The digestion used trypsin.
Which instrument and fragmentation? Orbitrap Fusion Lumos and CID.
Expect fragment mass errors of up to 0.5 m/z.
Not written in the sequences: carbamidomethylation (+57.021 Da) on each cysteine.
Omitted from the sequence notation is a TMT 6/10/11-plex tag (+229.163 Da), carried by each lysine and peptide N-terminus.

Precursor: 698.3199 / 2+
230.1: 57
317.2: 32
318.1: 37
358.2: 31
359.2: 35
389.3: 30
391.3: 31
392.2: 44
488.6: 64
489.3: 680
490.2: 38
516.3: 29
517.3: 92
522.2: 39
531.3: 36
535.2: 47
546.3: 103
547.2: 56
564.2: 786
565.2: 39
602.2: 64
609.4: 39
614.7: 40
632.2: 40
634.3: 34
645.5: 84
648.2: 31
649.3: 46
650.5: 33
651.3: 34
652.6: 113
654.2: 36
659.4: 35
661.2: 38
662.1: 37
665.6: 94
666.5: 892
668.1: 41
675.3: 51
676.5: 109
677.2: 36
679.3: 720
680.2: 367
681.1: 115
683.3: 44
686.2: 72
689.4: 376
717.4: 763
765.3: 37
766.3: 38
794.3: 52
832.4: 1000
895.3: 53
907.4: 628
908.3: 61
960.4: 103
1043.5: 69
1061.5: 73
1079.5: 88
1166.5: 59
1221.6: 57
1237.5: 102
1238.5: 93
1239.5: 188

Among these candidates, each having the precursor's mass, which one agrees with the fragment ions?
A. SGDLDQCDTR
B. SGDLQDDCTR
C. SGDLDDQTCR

C fits best.

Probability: 99%
What each peak is: 317.2 = b1 | 318.1 = y2-NH3 | 489.3 = b3 | 490.2 = b3 M+1 | 546.3 = y4-H2O | 564.2 = y4 | 565.2 = y4 M+1 | 661.2 = y5-H2O | 679.3 = y5 | 680.2 = y5 M+1 | 689.4 = p-H2O^2+ | 717.4 = b5 | 794.3 = y6 | 832.4 = b6 | 907.4 = y7 | 908.3 = y7 M+1 | 960.4 = b7 | 1043.5 = b8-H2O | 1079.5 = y9 | 1221.6 = b9